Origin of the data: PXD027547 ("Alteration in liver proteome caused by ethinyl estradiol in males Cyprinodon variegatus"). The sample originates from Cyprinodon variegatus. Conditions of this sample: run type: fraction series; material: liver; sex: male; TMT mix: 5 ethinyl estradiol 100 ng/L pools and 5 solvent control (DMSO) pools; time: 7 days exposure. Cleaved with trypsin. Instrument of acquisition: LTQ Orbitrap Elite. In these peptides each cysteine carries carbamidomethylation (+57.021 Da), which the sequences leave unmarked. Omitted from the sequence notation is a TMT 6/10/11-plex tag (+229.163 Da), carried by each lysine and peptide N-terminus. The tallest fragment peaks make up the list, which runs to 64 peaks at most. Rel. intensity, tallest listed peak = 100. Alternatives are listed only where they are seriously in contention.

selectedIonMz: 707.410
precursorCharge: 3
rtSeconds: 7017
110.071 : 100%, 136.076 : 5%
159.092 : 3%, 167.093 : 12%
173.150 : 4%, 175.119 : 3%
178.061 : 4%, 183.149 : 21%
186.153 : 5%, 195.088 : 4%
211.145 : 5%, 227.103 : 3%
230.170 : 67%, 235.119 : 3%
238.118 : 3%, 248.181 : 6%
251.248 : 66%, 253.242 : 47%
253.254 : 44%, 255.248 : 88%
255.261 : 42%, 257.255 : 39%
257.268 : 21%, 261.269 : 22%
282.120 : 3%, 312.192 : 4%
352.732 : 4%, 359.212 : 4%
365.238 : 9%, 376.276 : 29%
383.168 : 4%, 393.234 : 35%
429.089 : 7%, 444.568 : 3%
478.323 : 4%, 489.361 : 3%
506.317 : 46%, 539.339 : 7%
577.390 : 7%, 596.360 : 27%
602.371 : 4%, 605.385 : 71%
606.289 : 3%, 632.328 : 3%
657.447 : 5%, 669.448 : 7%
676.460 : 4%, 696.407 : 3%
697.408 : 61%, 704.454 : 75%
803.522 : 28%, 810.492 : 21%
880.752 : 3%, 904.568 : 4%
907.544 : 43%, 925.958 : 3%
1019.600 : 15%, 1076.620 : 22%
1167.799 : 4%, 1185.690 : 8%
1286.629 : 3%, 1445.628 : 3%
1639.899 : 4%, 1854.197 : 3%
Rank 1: YIVVVTDGHPITGYK
Estimated confidence: very strong, 99%
PTMs: only the fixed ones
Elemental formula: C94[13C]8H160N20[15N]2O26
Calculated mass: 2119.2083 Da
Share of listed intensity explained: 60%
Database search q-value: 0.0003
Neutral mass: 2119.208 Da
Peaks accounted for:
110.071 imm. H
136.076 imm. Y
167.093 internal-GH-CO
183.149 internal-PI-CO
195.088 internal-GH
211.145 internal-PI
230.170 intact tag
235.119 internal-HP
312.192 internal-PIT
365.238 a1
376.276 y1
393.234 b1
478.323 a2
506.317 b2
539.339 y2
577.390 a3
596.360 y3
605.385 b3
676.460 a4
697.408 y4
704.454 b4
803.522 b5
810.492 y5
904.568 b6
907.544 y6
1019.600 b7
1076.620 b8